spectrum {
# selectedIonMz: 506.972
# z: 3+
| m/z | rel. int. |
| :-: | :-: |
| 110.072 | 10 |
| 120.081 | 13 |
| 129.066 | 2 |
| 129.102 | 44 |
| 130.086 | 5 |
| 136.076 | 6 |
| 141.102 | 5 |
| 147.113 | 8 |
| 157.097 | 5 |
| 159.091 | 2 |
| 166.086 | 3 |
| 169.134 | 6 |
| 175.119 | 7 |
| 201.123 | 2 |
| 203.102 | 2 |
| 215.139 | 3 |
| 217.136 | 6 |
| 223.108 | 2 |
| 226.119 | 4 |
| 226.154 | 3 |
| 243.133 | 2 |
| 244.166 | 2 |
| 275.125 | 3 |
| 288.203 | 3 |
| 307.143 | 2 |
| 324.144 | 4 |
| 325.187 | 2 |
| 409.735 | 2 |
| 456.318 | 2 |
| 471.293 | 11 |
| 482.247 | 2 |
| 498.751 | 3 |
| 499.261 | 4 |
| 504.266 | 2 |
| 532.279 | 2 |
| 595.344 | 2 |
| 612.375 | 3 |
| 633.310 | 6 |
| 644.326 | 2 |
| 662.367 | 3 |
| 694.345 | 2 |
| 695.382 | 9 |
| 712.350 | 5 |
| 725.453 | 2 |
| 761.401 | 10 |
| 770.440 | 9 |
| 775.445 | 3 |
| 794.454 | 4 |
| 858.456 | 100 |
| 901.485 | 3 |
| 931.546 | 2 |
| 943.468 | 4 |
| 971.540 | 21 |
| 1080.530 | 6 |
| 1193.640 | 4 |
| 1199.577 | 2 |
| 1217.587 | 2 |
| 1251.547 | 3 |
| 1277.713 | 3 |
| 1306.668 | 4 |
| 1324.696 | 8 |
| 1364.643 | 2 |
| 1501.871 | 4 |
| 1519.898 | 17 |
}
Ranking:
1. KLELQLVSHPQVK (90%)
Modified residues: none
Explained intensity: 24%
Cleavages seen: 6 of 12
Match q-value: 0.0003
Protein match: FAM124 domain-containing protein (NEMVEDRAFT_v1g244535, A7SDN5)
Position in protein: 418-430
Protein's organism: Nematostella vectensis
Measured neutral mass: 1517.894 Da
Residues whose order the peaks leave open: K1-L2, E3-Q5, S8-H9, P10-V12
Assigned peaks: 129.102 = y1-H2O, 471.293 = y4, 110.072 = imm(H), 695.382 = y6, 147.113 = y1, 130.086 = y1-NH3, 794.454 = y7, 612.375 = b5, 1277.713 = y11, 725.453 = b6, 595.344 = b5-NH3

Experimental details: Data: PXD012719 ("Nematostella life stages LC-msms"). The sample material stems from Nematostella vectensis. The digesting enzyme was trypsin. For these measurements the instrument was Q Exactive. Fragments with a clear isotope pattern were recalculated as singly charged ions.